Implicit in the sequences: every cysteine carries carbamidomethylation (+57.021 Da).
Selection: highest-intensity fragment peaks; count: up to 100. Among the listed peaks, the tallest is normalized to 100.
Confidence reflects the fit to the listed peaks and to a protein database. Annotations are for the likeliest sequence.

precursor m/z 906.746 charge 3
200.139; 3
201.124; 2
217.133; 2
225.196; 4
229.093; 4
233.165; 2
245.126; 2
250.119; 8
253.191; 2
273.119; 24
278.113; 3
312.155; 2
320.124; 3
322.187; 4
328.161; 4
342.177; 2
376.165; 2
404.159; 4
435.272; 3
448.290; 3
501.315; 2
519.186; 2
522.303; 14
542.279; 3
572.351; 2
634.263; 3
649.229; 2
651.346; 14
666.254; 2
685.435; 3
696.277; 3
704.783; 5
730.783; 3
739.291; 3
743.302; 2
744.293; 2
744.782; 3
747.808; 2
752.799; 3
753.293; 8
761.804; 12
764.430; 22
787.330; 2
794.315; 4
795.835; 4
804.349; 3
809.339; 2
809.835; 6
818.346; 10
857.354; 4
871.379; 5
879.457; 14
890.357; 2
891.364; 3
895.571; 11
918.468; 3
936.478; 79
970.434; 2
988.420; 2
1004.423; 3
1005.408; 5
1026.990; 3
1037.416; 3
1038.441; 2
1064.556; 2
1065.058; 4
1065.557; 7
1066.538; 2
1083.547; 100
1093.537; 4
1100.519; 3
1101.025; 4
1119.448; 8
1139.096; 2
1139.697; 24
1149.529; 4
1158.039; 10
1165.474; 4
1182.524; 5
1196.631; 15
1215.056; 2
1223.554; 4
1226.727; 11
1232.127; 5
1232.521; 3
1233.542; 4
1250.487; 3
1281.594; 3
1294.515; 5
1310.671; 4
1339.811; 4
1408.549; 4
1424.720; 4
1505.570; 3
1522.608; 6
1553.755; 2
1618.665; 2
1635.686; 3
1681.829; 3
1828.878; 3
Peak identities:
m/z 201.124: internal SL
m/z 229.093: internal NN
m/z 245.126: a3
m/z 273.119: b3
m/z 320.124: internal FGD
m/z 322.187: y2
m/z 342.177: internal NNL
m/z 376.165: a4
m/z 404.159: b4
m/z 435.272: y3
m/z 519.186: b5
m/z 522.303: y4
m/z 542.279: y9 2+
m/z 649.229: b6-NH3
m/z 651.346: y5
m/z 666.254: b6
m/z 704.783: b13 2+
m/z 752.799: b14-H2O 2+
m/z 753.293: b7
m/z 761.804: b14 2+
m/z 764.430: y6
m/z 809.339: b15-H2O 2+
m/z 809.835: b15-NH3 2+
m/z 818.346: b15 2+
m/z 879.457: y7
m/z 918.468: y8-H2O
m/z 936.478: y8
m/z 1026.990: y18 2+
m/z 1037.416: b9
m/z 1083.547: y9
m/z 1100.519: y19 2+
m/z 1101.025: y19 2+ M+1
m/z 1149.529: y20-NH3 2+
m/z 1158.039: y20 2+
m/z 1165.474: b11
m/z 1196.631: y10
m/z 1215.056: y21-NH3 2+
m/z 1223.554: y21 2+
m/z 1294.515: b12
m/z 1310.671: y11
m/z 1408.549: b13
m/z 1424.720: y12
m/z 1505.570: b14-NH3
m/z 1522.608: b14
m/z 1553.755: y13
m/z 1618.665: b15-NH3
m/z 1635.686: b15
m/z 1681.829: y15
m/z 1828.878: y16
Best hit: TGNMN(deam)FSHFGAENNLFGDLESLFR (prob. 98%)
Mods: deamidation on N5 | Elemental formula: C120H172N32O39S | Cleavages seen: 19 of 23 | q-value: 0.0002 | Protein: Phosphoribulokinase, plasmid (cfxP, P19924) | Position in protein: 62-85 | Precursor neutral mass: 2717.216 Da | Order taken from the database: T1-N3, G10-A11, F23-R24

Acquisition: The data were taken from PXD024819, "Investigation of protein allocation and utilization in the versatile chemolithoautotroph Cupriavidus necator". Origin (species): Cupriavidus necator H16. The study asks how the chemolithoautotroph Cupriavidus necator H16 allocates its proteome across growth conditions. Cells were grown in chemostats limited by fructose, formate, succinate or ammonium, with the dilution (growth) rate raised stepwise from 0.05 to 0.25 per hour. Steady-state proteomes were quantified label-free and used to constrain a resource balance analysis model. Recorded for this sample: strain: H16 (DSM 428); genome: GCA_000009285.2; material: whole cells; setting: chemostat steady state; medium: minimal medium, ammonium limitation (fructose carbon source); dilution rate: 0.25 per hour. Protease for the digest: trypsin. Peptides were fragmented with HCD and the spectra were recorded on Q Exactive HF.